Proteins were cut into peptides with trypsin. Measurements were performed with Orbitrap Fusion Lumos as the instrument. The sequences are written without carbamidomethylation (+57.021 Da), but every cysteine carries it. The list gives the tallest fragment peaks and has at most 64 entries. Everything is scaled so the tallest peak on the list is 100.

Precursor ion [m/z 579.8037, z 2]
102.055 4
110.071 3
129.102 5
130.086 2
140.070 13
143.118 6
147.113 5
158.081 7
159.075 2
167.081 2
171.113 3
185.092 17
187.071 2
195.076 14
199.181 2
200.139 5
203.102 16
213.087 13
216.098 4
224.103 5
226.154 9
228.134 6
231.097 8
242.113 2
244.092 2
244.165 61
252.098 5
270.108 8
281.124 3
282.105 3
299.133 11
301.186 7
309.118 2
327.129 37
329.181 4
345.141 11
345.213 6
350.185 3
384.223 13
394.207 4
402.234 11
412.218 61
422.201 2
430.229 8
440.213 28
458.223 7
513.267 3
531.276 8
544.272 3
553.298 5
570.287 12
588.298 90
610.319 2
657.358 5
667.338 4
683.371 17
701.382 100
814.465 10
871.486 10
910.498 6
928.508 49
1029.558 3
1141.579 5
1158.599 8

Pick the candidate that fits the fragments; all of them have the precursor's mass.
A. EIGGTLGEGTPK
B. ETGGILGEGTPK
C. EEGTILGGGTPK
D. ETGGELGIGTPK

B
The counts of b and y ions that match are 10 for A, 14 for B, 5 for C and 10 for D.

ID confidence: confident, 99%
Peak identities: 701.382 y7, 588.298 y6, 244.165 y2, 928.508 y10, 327.129 b4-H2O, 440.213 b5-H2O, 683.371 y7-H2O, 203.102 a2, 213.087 b2-H2O, 384.223 y4-H2O, 570.287 y6-H2O, 345.141 b4, 402.234 y4, 814.465 y8, 871.486 y9, 226.154 y2-H2O, 231.097 b2, 430.229 a5, 270.108 b3-H2O, 531.276 y5, 1158.599 p, 458.223 b5, 228.134 GGI internal, 143.118 GI-CO internal, 910.498 y10-H2O, 345.213 y3, 129.102 y1-H2O, 147.113 y1, 553.298 b6-H2O, 329.181 TGGI internal, 216.098 TGG internal, 102.055 a1, 513.267 y5-H2O, 1029.558 y11, 171.113 GI internal, 159.075 TG internal, 610.319 b7-H2O, 130.086 y1-NH3, 187.071 GE internal, 244.092 GEG internal